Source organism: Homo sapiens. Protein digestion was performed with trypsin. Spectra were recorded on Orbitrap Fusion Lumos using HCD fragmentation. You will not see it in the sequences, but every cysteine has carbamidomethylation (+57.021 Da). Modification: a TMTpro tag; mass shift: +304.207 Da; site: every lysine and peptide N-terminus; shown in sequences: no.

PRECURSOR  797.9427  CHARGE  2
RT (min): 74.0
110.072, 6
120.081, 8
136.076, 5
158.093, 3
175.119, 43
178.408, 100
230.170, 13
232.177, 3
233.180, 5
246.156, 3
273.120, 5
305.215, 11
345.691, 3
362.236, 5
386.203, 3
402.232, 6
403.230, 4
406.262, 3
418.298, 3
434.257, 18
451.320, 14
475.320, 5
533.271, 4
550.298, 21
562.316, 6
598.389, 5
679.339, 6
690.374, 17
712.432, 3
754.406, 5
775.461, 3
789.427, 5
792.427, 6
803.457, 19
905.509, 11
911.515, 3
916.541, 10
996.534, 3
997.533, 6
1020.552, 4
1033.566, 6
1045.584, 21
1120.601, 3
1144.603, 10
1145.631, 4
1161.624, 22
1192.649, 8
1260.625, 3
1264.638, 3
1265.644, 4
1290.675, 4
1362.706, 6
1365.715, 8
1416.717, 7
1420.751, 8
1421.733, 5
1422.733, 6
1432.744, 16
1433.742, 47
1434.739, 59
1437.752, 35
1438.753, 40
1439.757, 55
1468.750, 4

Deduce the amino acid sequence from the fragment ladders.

The precursor, m/z 797.9427 with charge state 2+, has neutral mass 1593.871 Da.

From the C-terminus, the y series, with water plus one proton (19.018) as its origin:
y1 175.119: +156.101 = R
y3 403.230: +228.111 = possibly D + L/I, or E + V, or M + P (order not shown)
y4 550.298: +147.068 = F
y5 679.339: +129.041 = E
y6 792.427: +113.088 = L/I
y7 905.509: +113.082 = L/I
y8 1033.566: +128.057 = Q
y9 1161.624: +128.058 = Q
Subtracting the last y ion from MH+: 433.25 = E with the terminal +304.21

b series (read from the N-terminus; start 1.007, a proton):
b1 434.257: +433.250 = E with the terminal +304.21
b2 562.316: +128.059 = Q
b3 690.374: +128.058 = Q
b4 803.457: +113.083 = L/I
b5 916.541: +113.084 = L/I
b6 1045.584: +129.043 = E
b7 1192.649: +147.065 = F
b9 1420.751: +228.102 = possibly D + L/I, or E + V, or M + P, or N + N (order not shown)
Taking water and the last b ion from MH+ leaves 156.12 = R

These steps get as far as EQQLLEF[228.102]R, leaving the gaps open. L stands for leucine or isoleucine, which have the same mass.

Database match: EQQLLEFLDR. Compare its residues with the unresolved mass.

LD accounts for the 228.102 gap (calc. 228.111).
Calculated mass 1593.869 Da; observed 1593.871 Da.

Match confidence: 99%
Ion assignments: 175.119 (y1), 1161.624 (y9), 550.298 (y4), 1045.584 (b6), 803.457 (b4), 434.257 (b1), 690.374 (b3), 305.215 (cleaved tag), 905.509 (y7), 916.541 (b5), 1144.603 (y9-NH3), 1192.649 (b7), 120.081 (imm. F), 1420.751 (b9), 792.427 (y6), 562.316 (b2), 679.339 (y5), 1033.566 (y8), 273.120 (y2-NH3), 789.427 (p-NH3²⁺), 403.230 (y3), 533.271 (y4-NH3), 158.093 (y1-NH3), 406.262 (a1), 775.461 (a4), 386.203 (y3-NH3)